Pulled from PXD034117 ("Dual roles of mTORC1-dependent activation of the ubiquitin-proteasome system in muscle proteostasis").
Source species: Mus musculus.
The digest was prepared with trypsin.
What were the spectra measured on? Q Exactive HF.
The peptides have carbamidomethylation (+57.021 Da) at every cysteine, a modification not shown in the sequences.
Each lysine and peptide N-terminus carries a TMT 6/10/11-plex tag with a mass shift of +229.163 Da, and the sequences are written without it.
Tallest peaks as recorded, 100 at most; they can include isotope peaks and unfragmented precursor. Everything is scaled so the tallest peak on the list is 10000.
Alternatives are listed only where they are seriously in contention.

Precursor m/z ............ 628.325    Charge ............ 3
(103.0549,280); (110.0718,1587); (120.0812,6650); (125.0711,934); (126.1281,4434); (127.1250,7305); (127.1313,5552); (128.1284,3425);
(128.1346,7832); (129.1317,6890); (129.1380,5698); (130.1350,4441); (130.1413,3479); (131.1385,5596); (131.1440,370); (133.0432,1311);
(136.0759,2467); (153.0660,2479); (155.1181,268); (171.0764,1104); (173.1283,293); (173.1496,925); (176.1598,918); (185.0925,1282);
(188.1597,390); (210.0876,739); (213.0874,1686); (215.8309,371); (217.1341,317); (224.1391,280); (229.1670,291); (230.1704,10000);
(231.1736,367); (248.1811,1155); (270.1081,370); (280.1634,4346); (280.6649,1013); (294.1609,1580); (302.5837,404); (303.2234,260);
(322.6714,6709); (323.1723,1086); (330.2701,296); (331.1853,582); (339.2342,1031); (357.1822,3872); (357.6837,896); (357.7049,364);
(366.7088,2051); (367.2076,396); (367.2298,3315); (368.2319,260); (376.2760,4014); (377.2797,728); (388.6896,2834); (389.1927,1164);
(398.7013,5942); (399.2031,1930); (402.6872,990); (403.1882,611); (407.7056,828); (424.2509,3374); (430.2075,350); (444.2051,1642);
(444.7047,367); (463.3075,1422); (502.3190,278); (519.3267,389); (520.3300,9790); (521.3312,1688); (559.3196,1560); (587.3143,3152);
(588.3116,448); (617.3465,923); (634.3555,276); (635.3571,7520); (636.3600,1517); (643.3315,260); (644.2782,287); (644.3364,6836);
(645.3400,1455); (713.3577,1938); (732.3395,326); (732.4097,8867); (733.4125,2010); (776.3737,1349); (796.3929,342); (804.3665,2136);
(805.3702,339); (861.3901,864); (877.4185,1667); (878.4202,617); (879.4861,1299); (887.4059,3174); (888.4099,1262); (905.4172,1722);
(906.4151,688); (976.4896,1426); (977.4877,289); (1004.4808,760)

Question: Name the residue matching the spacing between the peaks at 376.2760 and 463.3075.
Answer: The step is 87.0315; serine (S) has residue mass 87.0320 and matches it.

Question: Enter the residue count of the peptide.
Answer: Residue count: 13.

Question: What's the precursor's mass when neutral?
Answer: Applying (m/z − 1.00728) × 3 yields 1881.953 Da.

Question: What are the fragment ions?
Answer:
* 110.0718 = imm. H
* 120.0812 = imm. F
* 126.1281 = reporter ion
* 127.1250 = reporter ion
* 127.1313 = reporter ion
* 128.1284 = reporter ion
* 128.1346 = reporter ion
* 129.1317 = reporter ion
* 129.1380 = reporter ion
* 130.1350 = reporter ion
* 130.1413 = reporter ion
* 131.1385 = reporter ion
* 131.1440 = reporter ion
* 133.0432 = imm. C(cam)
* 136.0759 = imm. Y
* 185.0925 = internal-PD-CO
* 213.0874 = internal-PD
* 230.1704 = whole tag
* 231.1736 = whole tag+i
* 270.1081 = internal-PDG
* 294.1609 = b3(2+)
* 322.6714 = b4(2+)
* 323.1723 = b4(2+)+i
* 339.2342 = a1
* 357.7049 = y5-H2O(2+)
* 366.7088 = y5(2+)
* 367.2076 = y5(2+)+i
* 367.2298 = b1
* 368.2319 = b1+i
* 376.2760 = y1
* 377.2797 = y1+i
* 402.6872 = b5(2+)
* 403.1882 = b5(2+)+i
* 424.2509 = b2
* 444.2051 = b6-H2O(2+)
* 444.7047 = b6-H2O(2+)+i
* 463.3075 = y2
* 502.3190 = y3-H2O
* 520.3300 = y3
* 521.3312 = y3+i
* 559.3196 = a3
* 587.3143 = b3
* 617.3465 = y4-H2O
* 635.3571 = y4
* 636.3600 = y4+i
* 644.3364 = b4
* 645.3400 = b4+i
* 732.4097 = y5
* 733.4125 = y5+i
* 776.3737 = a5
* 804.3665 = b5
* 805.3702 = b5+i
* 877.4185 = a6
* 878.4202 = a6+i
* 879.4861 = y6
* 887.4059 = b6-H2O
* 888.4099 = b6-H2O+i
* 905.4172 = b6
* 906.4151 = b6+i
* 976.4896 = a7
* 977.4877 = a7+i
* 1004.4808 = b7

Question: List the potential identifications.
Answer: HGYGCTVFPDGSK
Est. probability: 0.99

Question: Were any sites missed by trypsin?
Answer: Missed sites: 0.

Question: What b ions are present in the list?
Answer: b1, b2, b3, b4, b5, b6 and b7.

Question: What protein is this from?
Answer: Junctophilin-1 (Jph1, Q9ET80), residues 314 to 326.

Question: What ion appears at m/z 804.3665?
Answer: The peak at m/z 804.3665 is the ion b5, which here means the first 5 residues (HGYGC), charge 1+.